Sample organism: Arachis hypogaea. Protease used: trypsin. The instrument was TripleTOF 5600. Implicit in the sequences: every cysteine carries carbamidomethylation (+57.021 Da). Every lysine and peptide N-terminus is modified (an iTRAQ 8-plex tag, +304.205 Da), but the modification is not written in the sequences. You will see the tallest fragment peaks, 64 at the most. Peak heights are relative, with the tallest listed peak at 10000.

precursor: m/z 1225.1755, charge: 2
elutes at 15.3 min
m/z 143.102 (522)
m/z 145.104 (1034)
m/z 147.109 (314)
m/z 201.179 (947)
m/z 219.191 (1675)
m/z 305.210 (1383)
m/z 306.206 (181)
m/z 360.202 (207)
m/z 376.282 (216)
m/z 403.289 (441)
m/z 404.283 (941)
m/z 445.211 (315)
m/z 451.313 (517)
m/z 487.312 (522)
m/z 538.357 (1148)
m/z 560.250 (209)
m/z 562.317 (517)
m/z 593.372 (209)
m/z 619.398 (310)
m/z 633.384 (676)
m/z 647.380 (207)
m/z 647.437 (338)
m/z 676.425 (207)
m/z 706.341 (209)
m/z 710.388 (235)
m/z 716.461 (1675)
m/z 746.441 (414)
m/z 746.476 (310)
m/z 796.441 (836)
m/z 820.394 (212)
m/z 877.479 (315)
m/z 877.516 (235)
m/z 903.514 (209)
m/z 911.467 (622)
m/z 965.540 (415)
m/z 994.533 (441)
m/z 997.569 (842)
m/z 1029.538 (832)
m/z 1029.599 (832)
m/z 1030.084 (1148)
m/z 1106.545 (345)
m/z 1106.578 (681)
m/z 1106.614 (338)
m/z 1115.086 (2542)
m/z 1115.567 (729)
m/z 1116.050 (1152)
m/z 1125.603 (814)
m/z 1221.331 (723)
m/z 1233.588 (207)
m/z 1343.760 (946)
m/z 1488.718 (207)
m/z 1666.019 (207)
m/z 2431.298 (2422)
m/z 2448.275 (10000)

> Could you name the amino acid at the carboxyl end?
It is lysine (K).

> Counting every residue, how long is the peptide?
Residues: 13.

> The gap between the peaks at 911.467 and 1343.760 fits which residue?
The step is 432.293; lysine (K) with an iTRAQ 8-plex tag has residue mass 432.300 and matches it.

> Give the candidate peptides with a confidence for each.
{"VTQIMNDKDEESK": "99%"}

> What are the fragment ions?
451.313 is y1 +K | 538.357 is y2 +S | 796.441 is y4 +EE | 911.467 is y5 +D | 1343.760 is y6 +K | 404.283 is b1 +V | 633.384 is b3 +TQ | 746.476 is b4 +I | 877.516 is b5 +M | 1106.578 is b7 +ND | 487.312 is b2-H2O | 376.282 is a1

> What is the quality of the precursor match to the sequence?
Calculated m/z: 1225.1722; error: +2.7 ppm.

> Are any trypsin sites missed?
Missed cleavages: 1; C-terminal to K8.